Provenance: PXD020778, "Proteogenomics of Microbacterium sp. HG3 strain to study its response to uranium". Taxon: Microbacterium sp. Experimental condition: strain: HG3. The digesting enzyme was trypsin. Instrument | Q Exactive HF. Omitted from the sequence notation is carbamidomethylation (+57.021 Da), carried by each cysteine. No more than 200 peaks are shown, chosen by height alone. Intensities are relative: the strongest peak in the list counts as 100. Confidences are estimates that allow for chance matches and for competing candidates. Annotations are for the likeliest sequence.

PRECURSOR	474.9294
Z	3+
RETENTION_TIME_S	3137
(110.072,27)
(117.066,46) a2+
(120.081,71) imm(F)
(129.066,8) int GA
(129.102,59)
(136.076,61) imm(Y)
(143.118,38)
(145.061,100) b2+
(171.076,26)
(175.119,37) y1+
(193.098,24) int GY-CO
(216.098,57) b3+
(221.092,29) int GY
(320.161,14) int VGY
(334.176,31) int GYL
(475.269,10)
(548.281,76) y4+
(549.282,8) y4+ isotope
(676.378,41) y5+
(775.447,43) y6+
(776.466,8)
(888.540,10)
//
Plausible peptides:
#1 SGAVGYLVKPFER (confidence 99%)
PTMs: none
Elemental formula: C66H103N17O18
Calculated monoisotopic mass: 1421.7667 Da
Precursor error: -0.2 ppm
Share of listed intensity explained: 78%
Backbone bonds with an ion: 6 of 12
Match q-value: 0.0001
Observed mass: 1421.766 Da